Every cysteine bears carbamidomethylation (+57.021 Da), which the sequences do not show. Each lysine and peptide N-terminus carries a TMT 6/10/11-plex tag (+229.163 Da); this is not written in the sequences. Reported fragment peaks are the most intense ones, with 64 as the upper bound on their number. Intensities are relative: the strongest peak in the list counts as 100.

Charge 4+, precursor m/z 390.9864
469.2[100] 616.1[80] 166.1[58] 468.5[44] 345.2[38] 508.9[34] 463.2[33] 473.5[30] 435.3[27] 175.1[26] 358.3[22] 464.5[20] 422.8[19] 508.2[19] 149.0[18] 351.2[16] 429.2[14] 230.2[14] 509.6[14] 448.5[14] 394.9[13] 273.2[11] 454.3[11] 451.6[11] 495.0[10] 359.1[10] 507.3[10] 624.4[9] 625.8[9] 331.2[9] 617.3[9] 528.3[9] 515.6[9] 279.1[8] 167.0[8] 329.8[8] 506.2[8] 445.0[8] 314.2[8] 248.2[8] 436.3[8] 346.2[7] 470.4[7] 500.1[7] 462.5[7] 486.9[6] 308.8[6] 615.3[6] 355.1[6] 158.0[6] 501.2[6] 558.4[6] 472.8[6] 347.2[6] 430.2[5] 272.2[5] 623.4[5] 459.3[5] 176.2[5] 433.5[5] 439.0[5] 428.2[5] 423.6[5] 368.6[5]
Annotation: 175.1: y1+ +R; 331.2: y2+ +R; 166.1: y2++; 308.8: y5++ +AVD; 394.9: y7++ +AT; 329.8: b2++ +AK; 422.8: b4++ +DA; 473.5: b5++ +T; 508.9: b6++ +A; 558.4: b7++ +V; 616.1: b8++ +D; 463.2: b9+++ +R; 314.2: y2-NH3+; 428.2: y3-H2O+; 429.2: y3-NH3+; 528.3: y4-NH3+; 273.2: a1+ or y4++; 430.2: y3-NH3+ isotope
Best candidate: AKDATAVDRR, 0.99
PTMs: only the fixed ones | Elemental formula: C60[13C]8H119N19[15N]2O20 | Calculated mass: 1559.9149 Da | Explained intensity: 39% | Backbone bonds with an ion: 8 of 9 | From protein: ABC transporter domain-containing protein (PECAL_5P09210, A0A8J2SYQ7) | Position in protein: 10-19 | Protein's organism: Pelagomonas calceolata | Residues the ladder does not order: A1-K2

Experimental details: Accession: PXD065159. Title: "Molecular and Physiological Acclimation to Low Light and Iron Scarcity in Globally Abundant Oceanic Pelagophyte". The sample derives from Pelagomonas calceolata. Sample conditions: strain: CCMP1756; material: cells; medium: Aquil synthetic seawater; mixed conditions: iron replete, deplete and resupply at high and low light, day and night, plus pooled reference; fraction: 9. The protease used was trypsin. Mass spectrometer: LTQ Orbitrap Velos. Fragmentation method: CID. The fragment scans are low resolution (about ±0.5 m/z).